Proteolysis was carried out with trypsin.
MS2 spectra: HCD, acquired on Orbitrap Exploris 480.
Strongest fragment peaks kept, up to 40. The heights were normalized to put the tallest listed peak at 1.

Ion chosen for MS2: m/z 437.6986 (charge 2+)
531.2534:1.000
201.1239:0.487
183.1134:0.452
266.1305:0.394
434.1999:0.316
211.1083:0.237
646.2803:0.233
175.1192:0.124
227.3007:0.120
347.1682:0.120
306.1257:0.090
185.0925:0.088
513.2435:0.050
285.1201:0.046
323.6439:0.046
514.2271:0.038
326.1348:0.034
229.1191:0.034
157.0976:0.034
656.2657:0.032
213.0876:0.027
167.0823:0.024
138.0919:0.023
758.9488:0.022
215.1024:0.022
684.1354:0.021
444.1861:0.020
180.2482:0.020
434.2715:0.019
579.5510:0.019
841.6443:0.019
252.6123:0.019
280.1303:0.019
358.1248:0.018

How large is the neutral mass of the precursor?
873.383 Da [(m/z − 1.00728) × 2].

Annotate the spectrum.
int PS-CO: 157.0976
int PS-H2O: 167.0823
y1: 175.1192
int PS: 185.0925
a2: 201.1239
b2-H2O: 211.1083
int DP: 213.0876
int VD: 215.1024
b2: 229.1191
y5++: 266.1305
y6++: 323.6439
b3-H2O: 326.1348
y3: 347.1682
y4: 434.1999
y5-H2O: 513.2435
y5-NH3: 514.2271
y5: 531.2534
y6: 646.2803

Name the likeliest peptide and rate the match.
1. EVDPSGDR | 0.99

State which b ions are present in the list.
b2.

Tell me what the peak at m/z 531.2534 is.
The peak at m/z 531.2534 comes from y5, that is, the last 5 residues (PSGDR), charge 1+.

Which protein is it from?
Phragmoplastin DRP1A (DRP1A, P42697), residues 198 to 205 (other genes whose proteins hold it: 1).